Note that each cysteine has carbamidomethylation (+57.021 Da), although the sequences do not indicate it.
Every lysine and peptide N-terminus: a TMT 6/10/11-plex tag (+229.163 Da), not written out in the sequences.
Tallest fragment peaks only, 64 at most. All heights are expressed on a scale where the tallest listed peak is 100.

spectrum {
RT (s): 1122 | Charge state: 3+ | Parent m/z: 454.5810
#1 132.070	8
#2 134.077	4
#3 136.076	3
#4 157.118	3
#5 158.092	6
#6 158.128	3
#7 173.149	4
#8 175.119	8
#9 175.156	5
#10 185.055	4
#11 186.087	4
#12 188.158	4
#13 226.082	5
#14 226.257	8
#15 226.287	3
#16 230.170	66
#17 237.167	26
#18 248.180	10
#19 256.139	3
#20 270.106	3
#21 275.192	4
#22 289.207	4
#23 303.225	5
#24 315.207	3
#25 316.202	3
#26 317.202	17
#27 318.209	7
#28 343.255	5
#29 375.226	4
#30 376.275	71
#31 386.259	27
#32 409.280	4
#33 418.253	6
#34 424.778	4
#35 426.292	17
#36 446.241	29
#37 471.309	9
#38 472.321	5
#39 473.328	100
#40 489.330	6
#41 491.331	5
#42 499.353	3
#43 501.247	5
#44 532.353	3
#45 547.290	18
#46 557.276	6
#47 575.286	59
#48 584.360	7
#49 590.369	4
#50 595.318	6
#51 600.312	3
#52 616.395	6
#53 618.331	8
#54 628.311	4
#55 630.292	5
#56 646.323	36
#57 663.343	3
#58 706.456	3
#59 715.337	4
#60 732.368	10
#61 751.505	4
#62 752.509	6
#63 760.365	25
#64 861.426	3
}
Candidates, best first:
1. SEEANEPK: 0.99
Theoretical neutral mass: 1360.7240 Da; Error: -2.1 ppm; Backbone bonds with an ion: 7 of 7; Protein match: Msx2-interacting protein (SPEN, Q96T58); Protein positions: 1766-1773; Measured neutral mass: 1360.721 Da
What each peak is: y1 376.275; y2 473.328; y2^2 237.167; b1 317.202; b2 446.241; b3 575.286; b4 646.323; b5 760.365; y3-H2O 584.360; b3-H2O 557.276; b4-H2O 628.311; a1 289.207; a2 418.253; a3 547.290; a4 618.331; a5 732.368; int AN-CO 158.092; int AN 186.087; whole tag 230.170

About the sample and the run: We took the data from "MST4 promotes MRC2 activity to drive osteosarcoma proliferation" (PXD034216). Sampled organism(s): Homo sapiens. Conditions of this sample: strain: SaOS-2; material: osteosarcoma cells; tmt mix: MST4 overexpression and empty vector control, three replicates each. Protease: trypsin. Tandem mass spectra were obtained on Orbitrap Fusion by means of HCD fragmentation.